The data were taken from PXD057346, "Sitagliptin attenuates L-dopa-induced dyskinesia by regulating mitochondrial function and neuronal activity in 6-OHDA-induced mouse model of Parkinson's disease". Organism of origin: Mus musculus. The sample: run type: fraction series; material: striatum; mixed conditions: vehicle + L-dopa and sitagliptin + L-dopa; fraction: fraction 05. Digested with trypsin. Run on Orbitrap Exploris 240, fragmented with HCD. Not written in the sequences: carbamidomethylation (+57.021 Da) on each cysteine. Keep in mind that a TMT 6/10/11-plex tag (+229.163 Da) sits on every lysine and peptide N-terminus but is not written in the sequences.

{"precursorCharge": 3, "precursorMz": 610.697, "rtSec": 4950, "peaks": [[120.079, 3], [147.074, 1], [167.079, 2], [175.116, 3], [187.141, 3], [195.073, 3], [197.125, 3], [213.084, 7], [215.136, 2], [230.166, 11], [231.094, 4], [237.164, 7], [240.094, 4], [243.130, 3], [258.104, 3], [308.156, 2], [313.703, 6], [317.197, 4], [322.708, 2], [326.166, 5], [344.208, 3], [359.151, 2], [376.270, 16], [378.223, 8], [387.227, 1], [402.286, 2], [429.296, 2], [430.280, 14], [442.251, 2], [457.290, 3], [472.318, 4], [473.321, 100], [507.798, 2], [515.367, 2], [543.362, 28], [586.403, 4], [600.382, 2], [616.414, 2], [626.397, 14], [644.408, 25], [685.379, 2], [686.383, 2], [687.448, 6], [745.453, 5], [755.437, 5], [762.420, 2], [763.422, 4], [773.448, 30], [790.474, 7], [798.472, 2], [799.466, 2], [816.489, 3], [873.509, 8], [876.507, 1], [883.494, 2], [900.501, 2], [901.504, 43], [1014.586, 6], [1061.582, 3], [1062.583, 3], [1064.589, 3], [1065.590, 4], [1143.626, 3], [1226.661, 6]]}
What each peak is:
m/z 376.270: y1 +K
m/z 473.321: y2 +P
m/z 237.164: y2 2+
m/z 586.403: y3 +I
m/z 687.448: y4 +T
m/z 816.489: y5 +E
m/z 317.197: b1 +S
m/z 430.280: b2 +I
m/z 543.362: b3 +L
m/z 644.408: b4 +T
m/z 773.448: b5 +E
m/z 901.504: b6 +Q
m/z 1014.586: b7 +L
m/z 1143.626: b8 +E
m/z 798.472: y5-H2O
m/z 799.466: y5-NH3
m/z 626.397: b4-H2O
m/z 755.437: b5-H2O
m/z 883.494: b6-H2O
m/z 1226.661: b9-H2O
m/z 402.286: a2
m/z 515.367: a3
m/z 616.414: a4
m/z 745.453: a5
m/z 873.509: a6
m/z 187.141: int(LT-CO)
m/z 197.125: int(LT-H2O)
m/z 213.084: int(TE-H2O)
m/z 215.136: int(LT)
m/z 231.094: int(TE)
m/z 240.094: int(EQ-H2O)
m/z 243.130: int(LE)
m/z 258.104: int(EQ)
m/z 359.151: int(TEQ)
m/z 230.166: cleaved tag
Peptide: SILTEQLETIPK
ID confidence: near certain
Lower-ranked matches: none found
PTMs: only the fixed ones; Formula: C77[13C]8H146N16[15N]2O25; Calculated mass: 1829.0916 Da; Share of listed intensity explained: 81%; Bond coverage: 11 of 11; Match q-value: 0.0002; From protein: Microtubule-associated protein 2 (Map2, P20357); Location: 1403-1414; Neutral mass: 1829.069 Da